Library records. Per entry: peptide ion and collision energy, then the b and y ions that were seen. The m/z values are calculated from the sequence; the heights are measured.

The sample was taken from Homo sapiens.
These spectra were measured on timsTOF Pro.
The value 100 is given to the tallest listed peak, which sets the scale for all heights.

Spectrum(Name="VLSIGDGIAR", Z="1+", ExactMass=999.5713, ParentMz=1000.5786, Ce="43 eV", ions={
    416.262: (62, "y4"),
    588.310: (72, "y6"),
    642.346: (100, "b7"),
    701.394: (12, "y7"),
    901.510: (13, "y9")
})

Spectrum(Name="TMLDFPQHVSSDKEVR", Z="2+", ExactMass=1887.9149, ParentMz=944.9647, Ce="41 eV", ions={
    233.095: (84, "b2"),
    461.206: (72, "b4"),
    531.325: (70, "y4"),
    608.275: (100, "b5"),
    733.384: (48, "y6"),
    919.484: (38, "y8"),
    1056.543: (75, "y9"),
    1281.655: (16, "y11")
})

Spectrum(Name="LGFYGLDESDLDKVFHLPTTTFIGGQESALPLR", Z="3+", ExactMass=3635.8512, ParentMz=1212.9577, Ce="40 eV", ions={
    318.181: (93, "b3"),
    385.256: (69, "y3"),
    569.377: (50, "y5"),
    651.350: (32, "b6"),
    656.409: (15, "y6"),
    766.377: (56, "b7"),
    844.454: (38, "y16++"),
    895.420: (36, "b8"),
    918.944: (38, "b16++"),
    982.452: (100, "b9"),
    1027.553: (14, "y10"),
    1043.060: (21, "y19++"),
    1156.642: (50, "y21++"),
    1210.563: (35, "b11"),
    1214.155: (14, "y22++"),
    1270.697: (28, "y23++"),
    1305.660: (14, "b23++")
})

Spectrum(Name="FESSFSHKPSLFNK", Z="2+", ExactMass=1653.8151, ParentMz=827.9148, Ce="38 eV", ions={
    261.156: (100, "y2"),
    277.118: (55, "b2"),
    364.150: (51, "b3"),
    408.224: (34, "y3"),
    521.308: (69, "y4"),
    608.340: (13, "y5"),
    705.393: (77, "y6"),
    822.342: (13, "b7"),
    833.488: (63, "y7"),
    950.437: (27, "b8"),
    970.547: (54, "y8"),
    1047.489: (53, "b9"),
    1057.579: (40, "y9"),
    1134.521: (16, "b10"),
    1378.711: (28, "y12")
})

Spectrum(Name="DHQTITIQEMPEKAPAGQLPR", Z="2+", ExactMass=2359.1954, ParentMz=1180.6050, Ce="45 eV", ions={
    253.093: (80, "b2"),
    272.172: (75, "y2"),
    381.152: (64, "b3"),
    482.199: (80, "b4"),
    570.336: (38, "y5"),
    595.283: (20, "b5"),
    738.426: (82, "y7"),
    809.463: (66, "y8"),
    1066.516: (18, "b9"),
    1163.653: (80, "y11"),
    1197.557: (20, "b10"),
    1294.694: (100, "y12")
})